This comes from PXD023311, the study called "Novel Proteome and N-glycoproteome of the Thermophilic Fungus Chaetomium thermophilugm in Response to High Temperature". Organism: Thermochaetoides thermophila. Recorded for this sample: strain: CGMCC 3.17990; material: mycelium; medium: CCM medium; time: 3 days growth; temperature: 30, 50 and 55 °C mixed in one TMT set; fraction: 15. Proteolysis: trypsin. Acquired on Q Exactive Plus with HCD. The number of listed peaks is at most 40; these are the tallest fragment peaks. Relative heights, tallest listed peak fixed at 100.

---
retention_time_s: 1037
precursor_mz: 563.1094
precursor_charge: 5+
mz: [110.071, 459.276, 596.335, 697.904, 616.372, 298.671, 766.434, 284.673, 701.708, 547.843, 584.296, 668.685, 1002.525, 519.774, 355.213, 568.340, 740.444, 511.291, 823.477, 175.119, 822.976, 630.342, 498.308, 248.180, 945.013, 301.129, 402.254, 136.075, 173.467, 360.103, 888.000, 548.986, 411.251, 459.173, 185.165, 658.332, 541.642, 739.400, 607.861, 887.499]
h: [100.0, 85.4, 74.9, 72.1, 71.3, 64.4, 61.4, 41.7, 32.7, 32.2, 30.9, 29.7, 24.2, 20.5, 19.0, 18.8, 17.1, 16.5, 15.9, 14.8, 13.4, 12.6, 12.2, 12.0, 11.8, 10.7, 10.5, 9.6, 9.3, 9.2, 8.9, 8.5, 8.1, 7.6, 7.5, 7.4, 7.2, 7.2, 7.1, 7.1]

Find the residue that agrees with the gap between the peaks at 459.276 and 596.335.
The two peaks differ by 137.059; this matches histidine (H), residue mass 137.059.

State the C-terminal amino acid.
Arginine (R).

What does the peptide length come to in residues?
Residue count: 23.

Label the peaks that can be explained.
immonium H	110.071
immonium Y	136.075
y1	175.119
b4^2	298.671
internal HY	301.129
b5^2	355.213
internal DDE	360.103
b2	402.254
y11^3	411.251
internal VDDE	459.173
b3	459.276
y9^2	498.308
y13^3	511.291
b8^2	519.774
y10^2	547.843
y14^3	548.986
a4	568.340
b9^2	584.296
b4	596.335
y11-17^2	607.861
y11^2	616.372
y16^3	630.342
y17^3	668.685
y12^2	697.904
y18^3	701.708
y19^3	739.400
y7	740.444
y13^2	766.434
y14^2	822.976
y14^2 iso1	823.477
y15^2	887.499
y15^2 iso1	888.000
y16^2	945.013
y17^2	1002.525

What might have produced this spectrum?
[TMT6plex]-TAGHIVDDEIHYHVVRPLQAGVR (firm)